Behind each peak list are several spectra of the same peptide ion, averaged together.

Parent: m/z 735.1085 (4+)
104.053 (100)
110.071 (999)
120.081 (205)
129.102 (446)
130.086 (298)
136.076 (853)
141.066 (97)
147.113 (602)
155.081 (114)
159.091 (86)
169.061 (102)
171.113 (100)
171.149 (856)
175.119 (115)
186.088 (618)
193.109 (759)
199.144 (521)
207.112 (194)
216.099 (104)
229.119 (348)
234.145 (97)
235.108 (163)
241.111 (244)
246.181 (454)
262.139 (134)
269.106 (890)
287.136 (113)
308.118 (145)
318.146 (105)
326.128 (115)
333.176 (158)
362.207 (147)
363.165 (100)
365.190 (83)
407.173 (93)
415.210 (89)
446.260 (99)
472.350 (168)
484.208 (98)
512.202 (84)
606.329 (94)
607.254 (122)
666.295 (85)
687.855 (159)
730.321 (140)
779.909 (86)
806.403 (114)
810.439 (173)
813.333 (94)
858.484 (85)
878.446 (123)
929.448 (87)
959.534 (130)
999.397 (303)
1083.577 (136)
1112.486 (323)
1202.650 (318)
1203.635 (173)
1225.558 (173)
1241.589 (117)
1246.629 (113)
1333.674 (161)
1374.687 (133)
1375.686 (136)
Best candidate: HMGWTEAADLIVKGM[+15.9949]EGAINAKTVTYD 90%
PTMs: oxidation on M15
Elemental formula: C128H201N33O42S2
Intensity explained: 31%
Backbone bonds with an ion: 7 of 26
Protein's organism: Escherichia coli
Peak assignments: immonium M 104.053, immonium H 110.071, immonium Y 136.076, immonium W 159.091, a2 241.111, b2 269.106, b3-18 308.118, b3 326.128, b7(2+) 407.173, a4 484.208, b4 512.202, b7 813.333, b9 999.397, b10 1112.486, b11 1225.558

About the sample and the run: Organism of origin: Escherichia coli. The experiment used HCD for fragmentation.